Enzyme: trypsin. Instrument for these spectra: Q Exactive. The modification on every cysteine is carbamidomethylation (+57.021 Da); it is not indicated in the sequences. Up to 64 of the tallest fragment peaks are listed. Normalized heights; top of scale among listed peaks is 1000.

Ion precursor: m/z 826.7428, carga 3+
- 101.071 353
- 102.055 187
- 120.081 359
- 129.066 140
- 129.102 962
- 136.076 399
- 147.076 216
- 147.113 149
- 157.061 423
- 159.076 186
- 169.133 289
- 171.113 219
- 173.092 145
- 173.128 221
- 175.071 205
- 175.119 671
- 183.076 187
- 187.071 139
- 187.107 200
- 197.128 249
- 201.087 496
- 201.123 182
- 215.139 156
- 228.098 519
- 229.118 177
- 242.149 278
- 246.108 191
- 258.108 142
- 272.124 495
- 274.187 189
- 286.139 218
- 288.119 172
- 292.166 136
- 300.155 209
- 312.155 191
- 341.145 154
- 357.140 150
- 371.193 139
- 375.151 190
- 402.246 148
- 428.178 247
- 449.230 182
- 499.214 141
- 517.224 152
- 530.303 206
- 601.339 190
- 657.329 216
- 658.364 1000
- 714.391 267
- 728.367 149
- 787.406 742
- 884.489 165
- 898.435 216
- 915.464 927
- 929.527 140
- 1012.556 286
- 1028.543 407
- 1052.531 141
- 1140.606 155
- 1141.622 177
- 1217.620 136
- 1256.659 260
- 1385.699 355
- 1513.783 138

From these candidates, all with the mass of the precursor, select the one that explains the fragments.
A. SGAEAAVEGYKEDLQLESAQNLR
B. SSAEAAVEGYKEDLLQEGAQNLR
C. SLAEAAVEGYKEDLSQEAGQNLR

It is B, SSAEAAVEGYKEDLLQEGAQNLR.

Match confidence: very strong, 99%
Annotation: 175.119: y1; 402.246: y3; 530.303: y4; 601.339: y5; 658.364: y6; 787.406: y7; 915.464: y8; 1028.543: y9; 1141.622: y10; 1256.659: y11; 1385.699: y12; 1513.783: y13; 1052.531: y19++; 175.071: b2; 246.108: b3; 375.151: b4; 517.224: b6; 898.435: y8-NH3; 449.230: y8-H2O++; 157.061: b2-H2O; 228.098: b3-H2O; 357.140: b4-H2O; 428.178: b5-H2O; 499.214: b6-H2O; 147.076: a2; 129.066: internal-GA; 159.076: internal-SA; 171.113: internal-AV; 173.092: internal-AE-CO; 183.076: internal-AE-H2O; 187.071: internal-EG; 201.087: internal-AE; 201.123: internal-VE-CO; 229.118: internal-VE; 242.149: internal-LQ; 258.108: internal-QE; 272.124: internal-AEA; 286.139: internal-VEG; 288.119: internal-SAE; 292.166: internal-YK; 300.155: internal-AVE; 371.193: internal-LQE; 101.071: imm Q; 102.055: imm E; 136.076: imm Y